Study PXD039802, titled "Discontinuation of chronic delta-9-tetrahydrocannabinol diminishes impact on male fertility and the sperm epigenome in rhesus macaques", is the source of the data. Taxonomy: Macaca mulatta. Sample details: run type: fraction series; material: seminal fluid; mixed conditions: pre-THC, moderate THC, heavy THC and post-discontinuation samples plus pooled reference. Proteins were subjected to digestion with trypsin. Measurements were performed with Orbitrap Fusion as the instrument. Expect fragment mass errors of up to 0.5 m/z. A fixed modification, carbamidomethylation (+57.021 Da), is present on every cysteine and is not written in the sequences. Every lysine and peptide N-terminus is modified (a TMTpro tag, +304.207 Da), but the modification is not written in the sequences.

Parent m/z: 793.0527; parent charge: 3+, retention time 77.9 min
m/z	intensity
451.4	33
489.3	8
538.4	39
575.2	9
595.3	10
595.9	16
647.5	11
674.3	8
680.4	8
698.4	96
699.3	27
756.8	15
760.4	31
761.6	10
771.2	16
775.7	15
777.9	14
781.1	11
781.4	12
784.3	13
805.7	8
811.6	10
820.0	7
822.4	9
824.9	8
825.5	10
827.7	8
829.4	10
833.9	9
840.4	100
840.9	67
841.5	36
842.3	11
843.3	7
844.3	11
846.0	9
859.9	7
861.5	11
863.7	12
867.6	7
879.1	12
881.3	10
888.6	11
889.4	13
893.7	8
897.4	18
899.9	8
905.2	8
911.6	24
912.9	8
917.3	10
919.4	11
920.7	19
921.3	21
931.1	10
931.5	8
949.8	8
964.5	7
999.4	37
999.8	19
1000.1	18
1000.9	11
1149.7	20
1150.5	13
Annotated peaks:
mz,ion
451.4,y1
538.4,y2
698.4,y3
811.6,y4
888.6,b4
1149.7,b6
840.4,b10 2+
920.7,b11 2+
680.4,y3-H2O
699.3,y3 M+1
1150.5,b6 M+1
ID: YYQENFCEQICSK (confidence 0.99)
PTMs: only the fixed ones; Theoretical neutral mass: 2376.1375 Da; Bonds covered: 6 of 12; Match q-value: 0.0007; Neutral mass: 2376.136 Da; Order taken from the database: Y1-E4, N5-F6, C7-Q9